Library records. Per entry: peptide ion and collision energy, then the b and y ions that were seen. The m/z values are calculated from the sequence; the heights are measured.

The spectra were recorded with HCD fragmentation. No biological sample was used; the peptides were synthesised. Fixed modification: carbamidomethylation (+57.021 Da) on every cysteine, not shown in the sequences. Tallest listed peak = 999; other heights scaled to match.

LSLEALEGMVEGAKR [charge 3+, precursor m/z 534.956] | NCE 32
175.119 140 y1
201.123 559 b2
216.140 30 y4 2+
280.661 10 y5 2+
303.214 50 y2
314.207 20 b3
330.195 30 y6 2+
374.251 30 y3
395.716 40 y7 2+
424.226 230 y8 2+
431.272 360 y4
488.748 360 y9 2+
514.287 90 b5
545.290 460 y10 2+
560.315 529 y5
580.808 889 y11 2+
645.330 679 y12 2+
659.383 490 y6
701.872 460 y13 2+
745.388 509 y14 2+
790.424 190 y7
813.435 30 b8
847.445 999 y8
976.488 749 y9
1089.572 210 y10
1160.609 160 y11
1289.652 30 y12

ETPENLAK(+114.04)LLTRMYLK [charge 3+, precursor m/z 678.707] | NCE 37
147.113 999 y1
231.098 370 b2
260.197 599 y2
554.301 170 y4
640.381 260 y9 2+
675.900 310 y10 2+
710.402 260 y5
732.442 390 y11 2+
789.463 529 y12 2+
811.449 619 y6
853.985 470 y13 2+
902.511 450 y14 2+
924.534 480 y7
1037.618 729 y8
1279.755 380 y9
1350.793 310 y10

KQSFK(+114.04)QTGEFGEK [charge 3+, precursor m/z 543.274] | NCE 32
147.113 170 y1
257.161 120 b2
276.155 50 y2
333.177 270 y3
344.193 90 b3
367.203 120 b5 2+
384.182 20 y7 2+
431.233 40 b6 2+
480.245 440 y4
481.756 50 b7 2+
491.261 310 b4
569.280 110 y9 2+
609.288 150 y5
642.815 30 y10 2+
666.309 959 y6
676.833 30 b11 2+
686.331 40 y11 2+
733.399 130 b5
741.355 70 b12 2+
767.357 999 y7
861.458 40 b6
895.416 280 y8
1137.553 20 y9

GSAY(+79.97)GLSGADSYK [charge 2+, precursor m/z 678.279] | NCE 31
145.061 70 b2
147.113 100 y1
216.098 90 b3
310.176 100 y2
397.208 230 y3
459.128 160 b4
512.235 150 y4
516.149 50 b5
570.734 10 y10 2+
583.272 60 y5
606.253 210 y11 2+
629.233 40 b6
640.294 460 y6
649.769 40 y12 2+
716.265 10 b7
727.326 999 y7
840.410 190 y8
897.431 899 y9
1140.461 430 y10
1211.498 60 y11

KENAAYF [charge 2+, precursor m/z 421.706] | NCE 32
166.086 999 y1
258.145 90 b2
329.150 120 y2
372.188 70 b3
443.225 230 b4
514.262 410 b5
677.325 130 b6

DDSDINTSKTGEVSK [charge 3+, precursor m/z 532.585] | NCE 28
147.113 70 y1
231.061 270 b2
234.145 70 y2
318.093 40 b3
333.213 30 y3
418.230 20 y8 2+
433.120 30 b4
468.753 50 y9 2+
519.277 40 y5
525.775 250 y10 2+
582.317 330 y11 2+
620.325 80 y6
639.830 310 y12 2+
683.346 999 y13 2+
740.860 160 y14 2+
748.420 30 y7
835.452 50 y8
936.500 50 y9
1050.543 40 y10

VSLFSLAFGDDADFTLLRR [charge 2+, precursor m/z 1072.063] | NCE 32
175.119 519 y1
187.108 90 b2
300.192 110 b3
331.220 30 y2
444.304 30 y3
447.260 80 b4
534.292 70 b5
553.801 649 y9 2+
557.388 30 y4
639.826 110 y11 2+
647.376 90 b6
658.436 40 y5
713.360 180 y12 2+
718.413 140 b7
748.878 170 y13 2+
805.504 999 y6
848.936 250 y15 2+
865.482 50 b8
920.531 80 y7
922.471 230 y16 2+
979.013 230 y17 2+
991.568 609 y8
1022.529 180 y18 2+
1106.595 410 y9
1152.557 50 b11
1278.644 150 y11
1338.621 70 b13
1425.712 160 y12
1496.749 150 y13
1609.833 60 y14
1696.865 70 y15
1969.007 140 b18

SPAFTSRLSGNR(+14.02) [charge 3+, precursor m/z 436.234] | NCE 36
185.092 110 b2
189.135 110 y1
256.129 40 b3
358.712 10 y6 2+
360.199 30 y3
402.228 60 y7 2+
430.735 20 b8 2+
447.231 90 y4
452.752 190 y8 2+
526.286 529 y9 2+
560.315 110 y5
561.804 999 y10 2+
610.331 90 y11 2+